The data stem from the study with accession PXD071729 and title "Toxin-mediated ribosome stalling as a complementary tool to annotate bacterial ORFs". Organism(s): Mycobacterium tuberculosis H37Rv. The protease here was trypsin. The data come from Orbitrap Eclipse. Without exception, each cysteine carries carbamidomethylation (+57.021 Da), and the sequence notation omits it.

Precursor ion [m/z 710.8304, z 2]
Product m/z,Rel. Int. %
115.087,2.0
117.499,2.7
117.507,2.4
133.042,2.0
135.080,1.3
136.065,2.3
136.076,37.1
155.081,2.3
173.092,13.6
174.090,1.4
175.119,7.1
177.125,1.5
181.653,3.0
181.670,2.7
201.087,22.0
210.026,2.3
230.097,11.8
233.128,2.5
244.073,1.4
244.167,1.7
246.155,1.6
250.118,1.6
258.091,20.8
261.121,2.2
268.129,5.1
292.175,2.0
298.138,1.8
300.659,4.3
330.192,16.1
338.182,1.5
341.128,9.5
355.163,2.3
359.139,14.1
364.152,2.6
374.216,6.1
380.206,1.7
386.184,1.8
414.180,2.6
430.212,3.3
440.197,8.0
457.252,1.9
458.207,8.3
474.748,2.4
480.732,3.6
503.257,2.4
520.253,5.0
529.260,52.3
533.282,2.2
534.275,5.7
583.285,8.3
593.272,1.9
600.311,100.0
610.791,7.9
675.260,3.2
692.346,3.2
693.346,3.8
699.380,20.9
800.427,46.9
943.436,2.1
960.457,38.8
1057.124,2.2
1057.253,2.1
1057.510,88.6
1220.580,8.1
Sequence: AEYPCTVPEQAR
Reliability: 0.99
Modified residues: only the fixed ones
Molecular formula: C60H93N17O21S
Calculated monoisotopic mass: 1419.6453 Da
Precursor mass error: +0.7 ppm
Protein match: L-aspartate oxidase (nadB, P9WJJ9)
Position in protein: 494-505
Observed mass: 1419.646 Da
Residues the ladder does not order: A1-E2
Peaks accounted for: y1 at 175.12, y2 at 246.16, y3 at 374.22, y4 at 503.26, y5 at 600.31, y6 at 699.38, y7 at 800.43, y8 at 960.46, y8^2+ at 480.73, y9 at 1057.51, y9^2+ at 529.26, y10 at 1220.58, y10^2+ at 610.79, b2 at 201.09, b3 at 364.15, y5-NH3 at 583.29, y8-NH3 at 943.44, y9-H2O^2+ at 520.25, a2 at 173.09, int(PC-CO) at 230.10, int(PC) at 258.09, int(PCT-H2O) at 341.13, int(PEQ) at 355.16, int(PCT) at 359.14, int(PCTV) at 458.21, imm. C(cam) at 133.04, imm. Y at 136.08